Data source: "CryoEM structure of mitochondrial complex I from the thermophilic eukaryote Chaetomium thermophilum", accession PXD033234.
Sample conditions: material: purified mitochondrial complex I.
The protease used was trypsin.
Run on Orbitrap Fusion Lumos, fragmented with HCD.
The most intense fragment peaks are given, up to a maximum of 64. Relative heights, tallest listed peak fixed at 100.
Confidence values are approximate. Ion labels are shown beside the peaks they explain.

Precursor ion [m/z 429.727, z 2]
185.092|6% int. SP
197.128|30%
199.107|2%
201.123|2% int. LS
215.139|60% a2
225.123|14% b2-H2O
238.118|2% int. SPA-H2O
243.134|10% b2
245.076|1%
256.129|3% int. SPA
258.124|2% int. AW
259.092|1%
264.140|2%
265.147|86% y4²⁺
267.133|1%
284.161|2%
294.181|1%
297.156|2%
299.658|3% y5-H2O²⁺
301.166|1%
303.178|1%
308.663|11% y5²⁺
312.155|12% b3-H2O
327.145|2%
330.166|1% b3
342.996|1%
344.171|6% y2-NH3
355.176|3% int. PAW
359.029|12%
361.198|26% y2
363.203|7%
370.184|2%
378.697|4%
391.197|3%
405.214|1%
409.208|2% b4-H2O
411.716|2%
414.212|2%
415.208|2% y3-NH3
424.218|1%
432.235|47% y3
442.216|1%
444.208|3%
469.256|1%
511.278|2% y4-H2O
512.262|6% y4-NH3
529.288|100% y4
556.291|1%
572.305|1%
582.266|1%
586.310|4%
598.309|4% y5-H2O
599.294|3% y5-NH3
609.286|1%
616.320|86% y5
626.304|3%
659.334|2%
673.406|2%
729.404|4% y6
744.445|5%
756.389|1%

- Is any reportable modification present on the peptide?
  No, none to report.

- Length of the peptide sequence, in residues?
  It contains 7 residues.

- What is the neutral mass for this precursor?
  M = (m/z − 1.00728) × 2 = 857.439 Da.

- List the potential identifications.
  ELSPAWR (near certain)

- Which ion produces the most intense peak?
  The m/z 529.288 peak is y4, meaning the last 4 residues (PAWR), charge 1+.

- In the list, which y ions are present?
  y2, y3, y4, y5 and y6.

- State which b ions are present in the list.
  b2 and b3.

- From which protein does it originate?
  Uncharacterized protein (CTHT_0040850, G0SA34, Chaetomium thermophilum), residues 267 to 273.